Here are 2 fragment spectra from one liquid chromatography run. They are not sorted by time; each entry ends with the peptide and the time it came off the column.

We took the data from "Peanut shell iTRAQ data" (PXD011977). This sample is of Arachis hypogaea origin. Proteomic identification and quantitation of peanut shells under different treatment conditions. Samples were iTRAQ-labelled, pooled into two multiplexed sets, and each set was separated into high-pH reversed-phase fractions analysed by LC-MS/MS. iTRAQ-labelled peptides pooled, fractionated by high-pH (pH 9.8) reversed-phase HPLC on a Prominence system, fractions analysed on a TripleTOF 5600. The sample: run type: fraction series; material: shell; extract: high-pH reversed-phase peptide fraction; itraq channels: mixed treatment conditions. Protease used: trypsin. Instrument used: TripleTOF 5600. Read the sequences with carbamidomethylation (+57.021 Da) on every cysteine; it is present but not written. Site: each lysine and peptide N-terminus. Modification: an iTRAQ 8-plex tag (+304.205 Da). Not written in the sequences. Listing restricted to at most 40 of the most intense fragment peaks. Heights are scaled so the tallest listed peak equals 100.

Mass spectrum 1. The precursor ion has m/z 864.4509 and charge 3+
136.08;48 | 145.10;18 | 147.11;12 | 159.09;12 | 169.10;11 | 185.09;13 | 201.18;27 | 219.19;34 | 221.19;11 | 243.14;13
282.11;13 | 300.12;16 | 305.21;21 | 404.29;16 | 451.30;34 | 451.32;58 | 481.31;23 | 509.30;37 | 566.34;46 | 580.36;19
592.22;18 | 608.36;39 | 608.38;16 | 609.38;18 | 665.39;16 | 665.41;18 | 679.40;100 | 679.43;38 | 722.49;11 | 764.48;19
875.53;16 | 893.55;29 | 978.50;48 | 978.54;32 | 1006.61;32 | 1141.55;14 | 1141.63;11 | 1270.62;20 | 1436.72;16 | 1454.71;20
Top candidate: GFVAPSDYETTLIEVVDK
Reliability: secure
Annotation: imm Y = 136.08, internal-AP = 169.10, internal-PS = 185.09, internal-IE = 243.14, intact tag = 305.21, y1 = 451.32, a2 = 481.31, b2 = 509.30, y2 = 566.34, a3 = 580.36, internal-PSDYE = 592.22, b3 = 608.38, y3 = 665.41, b4 = 679.40, y4 = 764.48, y5-H2O = 875.53, y5 = 893.55, b7 = 978.50, y6 = 1006.61, b8 = 1141.55, b9 = 1270.62, b11-H2O = 1454.71
Eluted at 48.2 min

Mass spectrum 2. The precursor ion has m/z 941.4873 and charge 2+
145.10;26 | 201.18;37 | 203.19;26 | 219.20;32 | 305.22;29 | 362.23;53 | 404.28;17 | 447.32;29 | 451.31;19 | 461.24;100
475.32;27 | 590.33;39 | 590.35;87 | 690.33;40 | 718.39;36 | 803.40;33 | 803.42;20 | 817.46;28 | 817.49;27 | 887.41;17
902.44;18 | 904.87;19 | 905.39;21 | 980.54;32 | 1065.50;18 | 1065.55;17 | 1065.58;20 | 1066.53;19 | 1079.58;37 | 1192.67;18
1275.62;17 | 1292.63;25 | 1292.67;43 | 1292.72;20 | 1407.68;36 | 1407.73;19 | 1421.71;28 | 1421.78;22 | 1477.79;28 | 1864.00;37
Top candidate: GIN(+0.98)QVYVIGGDGTQR
Reliability: secure
Annotation: intact tag = 305.22, b1 = 362.23, a2 = 447.32, y4 = 461.24, b2 = 475.32, b3 = 590.35, y7 = 690.33, b4 = 718.39, y8 = 803.40, b5 = 817.46, y9 = 902.44, b6 = 980.54, y10 = 1065.55, b7 = 1079.58, b8 = 1192.67, y12-NH3 = 1275.62, y12 = 1292.67, y13 = 1407.68, b11 = 1421.78
Eluted at 20.8 min